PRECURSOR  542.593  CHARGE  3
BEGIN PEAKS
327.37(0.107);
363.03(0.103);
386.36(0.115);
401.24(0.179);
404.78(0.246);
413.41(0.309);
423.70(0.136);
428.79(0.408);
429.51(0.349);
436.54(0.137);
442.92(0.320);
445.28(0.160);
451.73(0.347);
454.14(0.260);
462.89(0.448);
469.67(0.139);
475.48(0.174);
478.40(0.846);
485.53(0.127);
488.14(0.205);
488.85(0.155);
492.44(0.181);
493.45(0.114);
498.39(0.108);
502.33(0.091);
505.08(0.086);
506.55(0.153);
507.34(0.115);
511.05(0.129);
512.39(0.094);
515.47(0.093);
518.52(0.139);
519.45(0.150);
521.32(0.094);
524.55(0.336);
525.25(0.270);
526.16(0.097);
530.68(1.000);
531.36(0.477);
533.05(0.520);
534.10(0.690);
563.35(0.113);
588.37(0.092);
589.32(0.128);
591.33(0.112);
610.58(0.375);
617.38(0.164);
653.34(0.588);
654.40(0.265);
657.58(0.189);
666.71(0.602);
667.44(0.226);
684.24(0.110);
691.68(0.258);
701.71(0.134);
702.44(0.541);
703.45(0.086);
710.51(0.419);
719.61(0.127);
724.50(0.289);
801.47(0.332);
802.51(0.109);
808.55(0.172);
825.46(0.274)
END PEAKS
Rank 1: TSDVDAIVTANGSM(ox)TK
Reliability: 90%
Modified residues: oxidation on M14; Intensity explained: 34%; Observed mass: 1624.757 Da; Order not fixed by the main ion series: T1-S2, D3-A6, N11-K16
Annotation: 401.24 = b8²⁺; 413.41 = y8²⁺; 442.92 = b9-H2O²⁺; 451.73 = b9²⁺; 462.89 = y9²⁺; 478.40 = b10-H2O²⁺; 519.45 = y10²⁺; 521.32 = y5-H2O; 589.32 = b6; 653.34 = y6; 654.40 = y6 iso1; 702.44 = b7; 703.45 = b7 iso1; 719.61 = y14²⁺; 724.50 = y7; 801.47 = b8; 802.51 = b8 iso1; 825.46 = y8

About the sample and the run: The study's record names Bathymodiolus thermophilus and Bathymodiolus azoricus. Experimental condition: material: gill tissue. Protease for the digest: trypsin. Fragment tolerance: 0.5 m/z.